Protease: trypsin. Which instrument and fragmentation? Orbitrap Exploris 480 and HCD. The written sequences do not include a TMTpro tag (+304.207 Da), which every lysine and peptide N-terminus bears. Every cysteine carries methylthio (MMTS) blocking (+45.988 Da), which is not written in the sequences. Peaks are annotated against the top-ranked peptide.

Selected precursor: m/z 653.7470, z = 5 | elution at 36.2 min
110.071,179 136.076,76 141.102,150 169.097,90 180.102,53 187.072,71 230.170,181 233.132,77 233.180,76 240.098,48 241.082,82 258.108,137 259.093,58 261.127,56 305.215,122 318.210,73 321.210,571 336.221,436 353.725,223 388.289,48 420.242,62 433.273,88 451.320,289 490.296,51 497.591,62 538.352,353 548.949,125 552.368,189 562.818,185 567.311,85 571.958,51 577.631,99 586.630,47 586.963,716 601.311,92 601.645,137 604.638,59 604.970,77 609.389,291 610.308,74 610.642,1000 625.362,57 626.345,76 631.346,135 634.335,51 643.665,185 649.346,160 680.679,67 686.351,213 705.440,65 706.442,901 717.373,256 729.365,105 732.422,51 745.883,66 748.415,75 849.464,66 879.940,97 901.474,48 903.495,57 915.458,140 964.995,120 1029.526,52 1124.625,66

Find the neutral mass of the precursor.
The calculation (m/z − 1.00728) × 5 returns 3263.699 Da.

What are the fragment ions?
y_1 +K = 451.32, y_2 +S = 538.35, y_3 +A = 609.39, y_4 +P = 706.44, y_4++ = 353.73, b_8 = 1124.63, b_8++ = 562.82, b_9++ +H = 631.35, b_11++ +GD = 717.37, b_12++ +G = 745.88, b_12+++ = 497.59, b_14+++ +PG = 548.95, b_15++ +N = 879.94, b_15+++ = 586.96, b_16++ +A = 915.46, b_16+++ = 610.64, b_17++ +V = 965.00, b_17+++ = 643.67, b_18+++ +Q = 686.35, b_19+++ +E = 729.37, PA-CO internal = 141.10, PA internal = 169.10, IM(ox)-CO internal = 233.13, QE-H2O internal = 240.10, QE internal = 258.11, IM(ox) internal = 261.13, Imm-H = 110.07, cleaved tag = 305.22

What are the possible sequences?
GRPAPGFHHGDGPGNAVQEIM(ox)IPASK (0.99)

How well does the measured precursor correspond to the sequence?
Calculated m/z: 653.7497; error: -4.1 ppm.

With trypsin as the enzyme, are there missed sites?
No, none.

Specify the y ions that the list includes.
y1, y2, y3 and y4.